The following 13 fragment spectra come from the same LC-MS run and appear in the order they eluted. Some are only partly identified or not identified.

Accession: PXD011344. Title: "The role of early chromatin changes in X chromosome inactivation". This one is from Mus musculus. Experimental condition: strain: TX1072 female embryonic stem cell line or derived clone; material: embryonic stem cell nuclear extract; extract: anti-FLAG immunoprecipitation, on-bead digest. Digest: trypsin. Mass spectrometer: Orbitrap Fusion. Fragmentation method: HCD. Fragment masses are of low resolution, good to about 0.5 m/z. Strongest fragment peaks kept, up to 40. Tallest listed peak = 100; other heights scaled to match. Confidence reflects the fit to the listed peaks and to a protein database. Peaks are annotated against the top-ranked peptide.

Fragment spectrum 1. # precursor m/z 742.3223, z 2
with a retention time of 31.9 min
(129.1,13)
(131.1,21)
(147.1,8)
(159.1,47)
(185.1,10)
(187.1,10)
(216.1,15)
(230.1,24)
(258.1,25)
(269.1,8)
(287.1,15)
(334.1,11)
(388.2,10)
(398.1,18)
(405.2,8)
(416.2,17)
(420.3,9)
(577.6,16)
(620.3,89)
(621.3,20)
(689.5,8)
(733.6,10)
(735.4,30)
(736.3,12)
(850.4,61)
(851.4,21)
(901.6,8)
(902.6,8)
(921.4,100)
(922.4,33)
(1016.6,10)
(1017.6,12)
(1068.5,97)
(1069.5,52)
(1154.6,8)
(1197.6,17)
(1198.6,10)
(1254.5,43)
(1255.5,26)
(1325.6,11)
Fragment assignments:
m/z 147.1: y1
m/z 420.3: y4
m/z 620.3: y6
m/z 735.4: y7
m/z 850.4: y8
m/z 921.4: y9
m/z 1068.5: y10
m/z 1197.6: y11
m/z 1254.5: y12
m/z 1325.6: y13
m/z 159.1: b2
m/z 230.1: b3
m/z 287.1: b4
m/z 416.2: b5
m/z 129.1: y1-H2O
m/z 269.1: b4-H2O
m/z 398.1: b5-H2O
m/z 131.1: a2
m/z 388.2: a5
m/z 733.6: parent-H2O(2+)
m/z 621.3: y6 13C
m/z 736.3: y7 13C
m/z 851.4: y8 13C
m/z 922.4: y9 13C
m/z 1069.5: y10 13C
m/z 1198.6: y11 13C
m/z 1255.5: y12 13C
Peptide: SAAGEFADDPCSSVK
Posterior probability: 0.99
Monoisotopic mass: 1482.6297 Da
Species: Mus musculus
Order not fixed by the main ion series: S1-A2, P10-C11, S12-V14

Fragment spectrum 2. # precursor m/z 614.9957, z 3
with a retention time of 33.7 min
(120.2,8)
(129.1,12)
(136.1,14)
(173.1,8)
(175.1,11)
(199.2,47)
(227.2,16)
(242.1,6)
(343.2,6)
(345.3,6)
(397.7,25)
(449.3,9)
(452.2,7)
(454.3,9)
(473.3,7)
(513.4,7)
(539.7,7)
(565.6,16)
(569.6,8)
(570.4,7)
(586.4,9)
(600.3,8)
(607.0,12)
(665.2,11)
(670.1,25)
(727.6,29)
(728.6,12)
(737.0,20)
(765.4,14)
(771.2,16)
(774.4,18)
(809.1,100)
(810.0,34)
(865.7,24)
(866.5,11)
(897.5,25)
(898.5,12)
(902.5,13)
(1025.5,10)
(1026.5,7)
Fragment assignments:
m/z 175.1: y1
m/z 897.5: y7
m/z 449.3: y7(2+)
m/z 1025.5: y8
m/z 513.4: y8(2+)
m/z 670.1: y11(2+)
m/z 727.6: y12(2+)
m/z 809.1: y13(2+)
m/z 539.7: y13(3+)
m/z 865.7: y14(2+)
m/z 227.2: b2
m/z 199.2: a2
m/z 136.1: immonium Y
m/z 898.5: y7 13C
m/z 1026.5: y8 13C
Peptide: ILYDSLLKHQEEQAR
Posterior probability: 0.99
Monoisotopic mass: 1841.9636 Da
Species: Mus musculus
Order not fixed by the main ion series: S5-L7, H9-A14

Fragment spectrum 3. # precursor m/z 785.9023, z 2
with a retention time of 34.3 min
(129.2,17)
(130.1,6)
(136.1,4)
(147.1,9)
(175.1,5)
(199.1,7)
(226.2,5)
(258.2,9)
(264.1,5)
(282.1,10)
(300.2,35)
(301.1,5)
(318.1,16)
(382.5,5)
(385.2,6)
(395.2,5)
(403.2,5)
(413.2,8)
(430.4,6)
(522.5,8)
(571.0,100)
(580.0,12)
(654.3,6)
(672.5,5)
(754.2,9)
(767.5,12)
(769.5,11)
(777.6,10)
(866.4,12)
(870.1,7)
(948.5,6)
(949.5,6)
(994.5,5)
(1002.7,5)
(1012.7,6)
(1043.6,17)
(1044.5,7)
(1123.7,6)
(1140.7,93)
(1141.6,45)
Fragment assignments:
m/z 147.1: y1
m/z 1043.6: y9
m/z 522.5: y9(2+)
m/z 1140.7: y10
m/z 571.0: y10(2+)
m/z 318.1: b3
m/z 129.2: y1-H2O
m/z 258.2: y2-NH3
m/z 1123.7: y10-NH3
m/z 199.1: b2-H2O
m/z 300.2: b3-H2O
m/z 413.2: b4-H2O
m/z 866.4: b8-NH3
m/z 403.2: a4
m/z 1044.5: y9 13C
m/z 1141.6: y10 13C
Peptide: ESTLPPEENSLVQK
Posterior probability: 0.90
Monoisotopic mass: 1569.7886 Da
Species: Mus musculus
Order not fixed by the main ion series: E1-T3, P6-Q13

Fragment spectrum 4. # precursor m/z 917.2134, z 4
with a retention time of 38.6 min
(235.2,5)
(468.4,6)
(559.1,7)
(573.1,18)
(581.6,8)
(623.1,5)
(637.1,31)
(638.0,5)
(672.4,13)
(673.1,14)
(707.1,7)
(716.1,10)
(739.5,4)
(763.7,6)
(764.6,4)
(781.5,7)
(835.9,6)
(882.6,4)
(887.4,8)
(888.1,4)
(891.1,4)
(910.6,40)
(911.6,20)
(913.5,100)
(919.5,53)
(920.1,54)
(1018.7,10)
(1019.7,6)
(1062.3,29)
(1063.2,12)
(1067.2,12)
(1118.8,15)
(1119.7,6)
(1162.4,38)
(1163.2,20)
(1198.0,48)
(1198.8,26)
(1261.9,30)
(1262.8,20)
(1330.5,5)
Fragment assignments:
m/z 1018.7: y18(2+)
m/z 1062.3: y19(2+)
m/z 1118.8: y20(2+)
m/z 1162.4: y21(2+)
m/z 1198.0: y22(2+)
m/z 1261.9: y23(2+)
m/z 1330.5: y24(2+)
m/z 887.4: y24(3+)
m/z 919.5: y25(3+)
m/z 1067.2: y29(3+)
m/z 468.4: b4
m/z 781.5: b7
m/z 573.1: b10(2+)
m/z 637.1: b11(2+)
m/z 672.4: b12(2+)
m/z 716.1: b13(2+)
m/z 739.5: b20(3+)
m/z 882.6: a8
Peptide: RTPLPSEEPHQASLSSTLQRPSSLSSQQSWSTR
Posterior probability: 0.90
Monoisotopic mass: 3664.8194 Da
Species: Mus musculus
Order not fixed by the main ion series: R1-L4, P5-E7, S16-R20, P21-R33

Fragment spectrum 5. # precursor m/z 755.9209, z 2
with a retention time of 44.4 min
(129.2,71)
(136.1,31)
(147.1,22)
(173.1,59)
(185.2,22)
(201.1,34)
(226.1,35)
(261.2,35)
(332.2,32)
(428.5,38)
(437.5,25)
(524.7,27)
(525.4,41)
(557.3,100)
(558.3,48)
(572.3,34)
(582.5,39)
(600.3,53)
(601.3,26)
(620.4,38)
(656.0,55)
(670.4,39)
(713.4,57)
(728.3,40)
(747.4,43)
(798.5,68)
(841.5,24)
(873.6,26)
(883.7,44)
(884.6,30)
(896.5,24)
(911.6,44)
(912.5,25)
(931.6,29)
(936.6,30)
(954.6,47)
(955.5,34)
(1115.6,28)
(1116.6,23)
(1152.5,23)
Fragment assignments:
m/z 147.1: y1
m/z 261.2: y2
m/z 332.2: y3
m/z 557.3: y5
m/z 670.4: y6
m/z 798.5: y7
m/z 911.6: y8
m/z 524.7: y9(2+)
m/z 582.5: y10(2+)
m/z 656.0: y11(2+)
m/z 201.1: b2
m/z 600.3: b5
m/z 713.4: b6
m/z 841.5: b7
m/z 954.6: b8
m/z 129.2: y1-H2O
m/z 936.6: b8-H2O
m/z 173.1: a2
m/z 572.3: a5
m/z 558.3: y5 13C
m/z 601.3: b5 13C
m/z 912.5: y8 13C
m/z 955.5: b8 13C
Peptide: SIFDHIKLPQANK
Posterior probability: 0.99
Monoisotopic mass: 1509.8304 Da
Species: Mus musculus
Order not fixed by the main ion series: S1-I2, P9-Q10

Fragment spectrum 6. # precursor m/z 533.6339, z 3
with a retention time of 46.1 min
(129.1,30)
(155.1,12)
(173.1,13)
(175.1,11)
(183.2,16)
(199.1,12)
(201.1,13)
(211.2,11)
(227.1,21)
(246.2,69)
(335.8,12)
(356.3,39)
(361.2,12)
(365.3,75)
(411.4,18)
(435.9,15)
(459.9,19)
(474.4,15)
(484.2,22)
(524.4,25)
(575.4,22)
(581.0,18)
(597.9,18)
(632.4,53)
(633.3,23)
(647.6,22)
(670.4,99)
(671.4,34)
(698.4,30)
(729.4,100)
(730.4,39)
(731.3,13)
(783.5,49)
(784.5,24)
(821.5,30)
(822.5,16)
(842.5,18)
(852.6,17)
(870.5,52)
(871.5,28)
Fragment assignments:
m/z 175.1: y1
m/z 246.2: y2
m/z 361.2: y3
m/z 474.4: y4
m/z 575.4: y5
m/z 632.4: y6
m/z 729.4: y7
m/z 365.3: y7(2+)
m/z 670.4: b6
m/z 335.8: b6(2+)
m/z 783.5: b7
m/z 870.5: b8
m/z 435.9: b8(2+)
m/z 356.3: y7-H2O(2+)
m/z 852.6: b8-H2O
m/z 484.2: b9(2+) or b4
m/z 633.3: y6 13C
m/z 671.4: b6 13C
m/z 730.4: y7 13C
m/z 784.5: b7 13C
m/z 871.5: b8 13C
Peptide: IRLTADLSPGTIDAR
Posterior probability: 0.99
Monoisotopic mass: 1597.8788 Da
Species: Mus musculus
Order not fixed by the main ion series: I1-D6

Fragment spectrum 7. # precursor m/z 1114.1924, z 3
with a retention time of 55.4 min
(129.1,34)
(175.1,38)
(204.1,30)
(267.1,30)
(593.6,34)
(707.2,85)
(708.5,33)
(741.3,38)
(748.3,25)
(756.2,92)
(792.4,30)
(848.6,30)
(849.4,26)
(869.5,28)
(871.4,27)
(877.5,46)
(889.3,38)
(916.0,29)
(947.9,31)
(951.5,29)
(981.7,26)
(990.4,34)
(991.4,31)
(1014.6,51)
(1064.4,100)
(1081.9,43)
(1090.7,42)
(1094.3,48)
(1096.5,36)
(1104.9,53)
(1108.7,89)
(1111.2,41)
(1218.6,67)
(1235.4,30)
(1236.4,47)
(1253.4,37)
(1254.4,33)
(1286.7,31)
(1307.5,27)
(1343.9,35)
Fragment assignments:
m/z 175.1: y1
m/z 1094.3: y20(2+)
m/z 1235.4: y23(2+)
m/z 1343.9: y25(2+)
m/z 267.1: b2
m/z 871.4: b7
m/z 1096.5: b9
m/z 1064.4: b20(2+)
m/z 748.3: b21(3+)
m/z 951.5: b8-NH3
m/z 1307.5: b24-H2O(2+) or b24-NH3(2+)
Peptide: HEQIFDTPQGPNFNGPHGPGNQNFPNPINR
Posterior probability: 0.70
Not ruled out: HEYDDSSEEQSAEIRGQLQSHGVQAREVR (0.10); another sequence or form (0.20)

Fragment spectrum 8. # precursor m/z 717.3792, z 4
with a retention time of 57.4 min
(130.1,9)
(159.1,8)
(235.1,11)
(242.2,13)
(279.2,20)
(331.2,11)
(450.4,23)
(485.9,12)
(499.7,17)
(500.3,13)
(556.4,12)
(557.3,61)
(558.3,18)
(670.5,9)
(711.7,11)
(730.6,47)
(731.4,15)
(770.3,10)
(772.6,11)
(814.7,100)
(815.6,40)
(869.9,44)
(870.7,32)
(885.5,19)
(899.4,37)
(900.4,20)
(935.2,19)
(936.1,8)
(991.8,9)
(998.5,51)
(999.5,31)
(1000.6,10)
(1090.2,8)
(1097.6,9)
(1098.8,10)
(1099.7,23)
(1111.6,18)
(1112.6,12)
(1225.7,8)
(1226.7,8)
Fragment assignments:
m/z 331.2: y3
m/z 557.3: y5
m/z 279.2: y5(2+)
m/z 670.5: y6
m/z 885.5: y8
m/z 1097.6: y10
m/z 1225.7: y11
m/z 730.6: y13(2+)
m/z 814.7: y15(2+)
m/z 770.3: b6
m/z 899.4: b7
m/z 450.4: b7(2+)
m/z 1111.6: b9
m/z 991.8: b17(2+)
m/z 1090.2: b19-H2O(2+)
m/z 499.7: b8(2+) or y9(2+)
m/z 556.4: b9(2+) or a5
m/z 935.2: y17(2+) or b16(2+)
m/z 998.5: b8 or y9
m/z 159.1: immonium W
m/z 558.3: y5 13C
m/z 900.4: b7 13C
m/z 1112.6: b9 13C
m/z 1226.7: y11 13C
Peptide: SPNREWEVLQPAPHQVITNLPEGVR
Posterior probability: 0.99
Monoisotopic mass: 2865.4886 Da
Species: Mus musculus
Order not fixed by the main ion series: S1-W6, V8-L9, P11-A12, P13-H14, V16-I17, T18-N19, P21-E22, G23-R25

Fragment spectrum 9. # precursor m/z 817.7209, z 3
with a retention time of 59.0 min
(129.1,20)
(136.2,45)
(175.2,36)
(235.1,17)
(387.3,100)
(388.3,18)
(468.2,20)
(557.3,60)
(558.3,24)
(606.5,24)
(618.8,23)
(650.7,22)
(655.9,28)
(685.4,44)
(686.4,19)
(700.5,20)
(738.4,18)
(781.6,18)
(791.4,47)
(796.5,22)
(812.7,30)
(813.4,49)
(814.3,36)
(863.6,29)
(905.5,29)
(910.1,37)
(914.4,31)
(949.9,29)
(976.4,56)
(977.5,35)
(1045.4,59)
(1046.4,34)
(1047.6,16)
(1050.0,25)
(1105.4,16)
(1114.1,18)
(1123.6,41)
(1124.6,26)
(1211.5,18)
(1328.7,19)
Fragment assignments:
m/z 175.2: y1
m/z 387.3: y3
m/z 557.3: y5
m/z 685.4: y6
m/z 813.4: y7
m/z 976.4: y8
m/z 1123.6: y9
m/z 468.2: b5
m/z 914.4: b9
m/z 1045.4: b10
m/z 1328.7: b13
m/z 738.4: b14(2+)
m/z 796.5: y7-NH3
m/z 1105.4: y9-H2O
m/z 1211.5: b12-H2O
m/z 606.5: b12-H2O(2+)
m/z 136.2: immonium Y
m/z 388.3: y3 13C
m/z 558.3: y5 13C
m/z 686.4: y6 13C
m/z 977.5: y8 13C
m/z 1046.4: b10 13C
m/z 1124.6: y9 13C
Peptide: SGVSHPYGEMPSVFYQQGLPDR
Posterior probability: 0.90
Monoisotopic mass: 2450.1325 Da
Species: Mus musculus
Order not fixed by the main ion series: S1-H5, P6-E9, P11-V13, G18-L19, P20-D21

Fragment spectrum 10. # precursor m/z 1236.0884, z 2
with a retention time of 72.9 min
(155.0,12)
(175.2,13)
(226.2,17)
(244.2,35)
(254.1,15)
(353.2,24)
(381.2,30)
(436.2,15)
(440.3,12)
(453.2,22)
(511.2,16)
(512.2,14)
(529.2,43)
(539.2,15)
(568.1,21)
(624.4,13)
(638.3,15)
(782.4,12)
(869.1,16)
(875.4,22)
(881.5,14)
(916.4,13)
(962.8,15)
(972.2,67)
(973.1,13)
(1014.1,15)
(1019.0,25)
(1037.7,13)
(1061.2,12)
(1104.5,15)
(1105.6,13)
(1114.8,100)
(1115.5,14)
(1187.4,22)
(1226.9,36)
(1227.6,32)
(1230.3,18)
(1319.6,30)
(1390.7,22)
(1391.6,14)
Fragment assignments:
m/z 244.2: y2
m/z 916.4: y8
m/z 1104.5: y10
m/z 1319.6: y12
m/z 1390.7: y13
m/z 972.2: y19(2+)
m/z 1037.7: y20(2+)
m/z 1114.8: y22(2+)
m/z 529.2: b5
m/z 782.4: b8
m/z 881.5: b9
m/z 381.2: b4-NH3
m/z 511.2: b5-H2O
m/z 226.2: y2-H2O or b2-H2O
m/z 1226.9: parent-H2O(2+)
m/z 1391.6: y13 13C
Peptide: QDPGMPGVVSLATNSTYYSTSAPK
Posterior probability: 0.90
Monoisotopic mass: 2470.1686 Da
Species: Mus musculus
Order not fixed by the main ion series: Q1-D2, P3-G4, P6-V8, S10-L11, T13-N14, S15-T16, Y17-A22, P23-K24

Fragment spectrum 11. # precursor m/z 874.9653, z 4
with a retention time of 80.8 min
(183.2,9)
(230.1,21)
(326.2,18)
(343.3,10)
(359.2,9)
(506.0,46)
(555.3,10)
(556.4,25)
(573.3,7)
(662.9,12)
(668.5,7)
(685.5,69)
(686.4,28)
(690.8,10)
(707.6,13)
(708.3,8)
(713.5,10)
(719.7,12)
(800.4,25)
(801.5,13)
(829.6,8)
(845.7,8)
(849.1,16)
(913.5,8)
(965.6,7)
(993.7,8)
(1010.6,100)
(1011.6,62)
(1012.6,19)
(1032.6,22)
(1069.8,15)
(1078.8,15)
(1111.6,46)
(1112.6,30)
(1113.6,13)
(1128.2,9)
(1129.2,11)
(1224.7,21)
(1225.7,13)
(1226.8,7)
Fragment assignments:
m/z 685.5: y6
m/z 343.3: y6(2+)
m/z 800.4: y7
m/z 913.5: y8
m/z 1010.6: y9
m/z 506.0: y9(2+)
m/z 1111.6: y10
m/z 556.4: y10(2+)
m/z 1224.7: y11
m/z 230.1: b2
m/z 359.2: b3
m/z 573.3: b5
m/z 555.3: b5-H2O
m/z 1078.8: b20-H2O(2+)
m/z 1128.2: b21-H2O(2+)
m/z 801.5: y7 13C
m/z 1011.6: y9 13C
m/z 1112.6: y10 13C
m/z 1225.7: y11 13C
Peptide: TQETILQQRPSVFQGTNGTSVITPLDPTAQLR
Posterior probability: 0.90
Monoisotopic mass: 3495.8322 Da
Species: Mus musculus
Order not fixed by the main ion series: T1-Q2, T4-I5, L6-V21, P27-R32

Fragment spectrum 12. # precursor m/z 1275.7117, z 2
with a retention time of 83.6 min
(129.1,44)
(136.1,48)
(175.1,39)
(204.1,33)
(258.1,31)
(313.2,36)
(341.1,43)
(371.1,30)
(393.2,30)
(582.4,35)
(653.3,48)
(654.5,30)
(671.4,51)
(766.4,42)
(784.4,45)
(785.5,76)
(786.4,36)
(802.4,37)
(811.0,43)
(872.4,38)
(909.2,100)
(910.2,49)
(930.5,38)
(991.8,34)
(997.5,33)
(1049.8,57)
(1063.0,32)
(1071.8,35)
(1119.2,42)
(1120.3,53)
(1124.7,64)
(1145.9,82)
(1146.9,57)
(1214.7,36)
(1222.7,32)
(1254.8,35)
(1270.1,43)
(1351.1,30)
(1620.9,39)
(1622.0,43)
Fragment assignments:
m/z 204.1: y2
m/z 785.5: y8
m/z 1214.7: y12
m/z 1620.9: y16
m/z 811.0: y16(2+)
m/z 802.4: b9
m/z 930.5: b10
m/z 1124.7: b12
m/z 129.1: y1-H2O
m/z 313.2: b4-H2O
m/z 671.4: b8-H2O
m/z 784.4: b9-H2O
m/z 786.4: y8 13C
m/z 1622.0: y16 13C
Peptide: TAASVTSALQPPVISLTQPTQVGVGK
Posterior probability: 0.60
Not ruled out: another sequence or form (0.40)

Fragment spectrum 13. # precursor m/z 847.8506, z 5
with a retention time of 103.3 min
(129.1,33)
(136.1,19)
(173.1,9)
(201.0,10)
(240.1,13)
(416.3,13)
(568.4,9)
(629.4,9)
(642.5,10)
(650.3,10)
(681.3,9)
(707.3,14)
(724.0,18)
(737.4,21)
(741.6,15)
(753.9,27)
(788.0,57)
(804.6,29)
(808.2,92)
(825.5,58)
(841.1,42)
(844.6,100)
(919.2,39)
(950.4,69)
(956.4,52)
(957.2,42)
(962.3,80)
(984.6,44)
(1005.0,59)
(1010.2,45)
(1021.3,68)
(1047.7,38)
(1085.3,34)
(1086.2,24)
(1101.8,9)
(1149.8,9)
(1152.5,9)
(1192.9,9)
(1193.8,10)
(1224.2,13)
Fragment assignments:
m/z 416.3: y3
m/z 707.3: y11(2+)
m/z 1021.3: y17(2+)
m/z 1085.3: y18(2+)
m/z 724.0: y18(3+)
m/z 1192.9: y20(2+)
m/z 919.2: y23(3+)
m/z 962.3: y24(3+)
m/z 1005.0: y25(3+)
m/z 1047.7: y26(3+)
m/z 201.0: b2
m/z 568.4: b5
m/z 681.3: b6
m/z 741.6: b13(2+)
m/z 173.1: a2
m/z 642.5: y10(2+) or y5-NH3
m/z 844.6: parent-H2O(5+)
Peptide: LSTHELTSLLEKELEQSQKEASDLLEQNRLLQDQLR
Posterior probability: 0.90
Monoisotopic mass: 4234.2081 Da
Order not fixed by the main ion series: L1-S2, T3-E5, T7-L10, L14-Q16, S17-Q18, E20-L25, E26-D33, Q34-R36